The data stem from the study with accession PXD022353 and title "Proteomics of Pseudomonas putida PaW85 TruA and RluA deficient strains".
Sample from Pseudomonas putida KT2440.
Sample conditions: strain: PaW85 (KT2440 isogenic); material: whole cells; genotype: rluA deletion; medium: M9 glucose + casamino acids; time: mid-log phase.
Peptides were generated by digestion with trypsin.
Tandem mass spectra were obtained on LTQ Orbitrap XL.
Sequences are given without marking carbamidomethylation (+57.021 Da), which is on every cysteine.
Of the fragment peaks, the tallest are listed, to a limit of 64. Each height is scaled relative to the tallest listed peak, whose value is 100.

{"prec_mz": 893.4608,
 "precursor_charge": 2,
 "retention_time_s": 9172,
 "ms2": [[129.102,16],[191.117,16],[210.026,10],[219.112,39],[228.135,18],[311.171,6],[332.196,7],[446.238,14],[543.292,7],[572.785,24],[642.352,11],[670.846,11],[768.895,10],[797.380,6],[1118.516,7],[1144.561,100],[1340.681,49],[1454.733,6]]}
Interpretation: AFINPVPHLSYVEGDK 90%
PTMs: none | Precursor error: -1.5 ppm | Bonds covered: 5 of 15 | From protein: Probable malate:quinone oxidoreductase 1 (mqo1, Q88PU7) | Residues: 108-123 | Measured neutral mass: 1784.907 Da | Order not fixed by the main ion series: A1-F2, P7-K16
Peak annotations: {"y1-H2O": 129.102, "a2": 191.117, "b2": 219.112, "IN internal": 228.135, "NPV internal": 311.171, "b3": 332.196, "b4": 446.238, "b5": 543.292, "y10++": 572.785, "y12++": 670.846, "y10": 1144.561, "y12": 1340.681, "y13": 1454.733}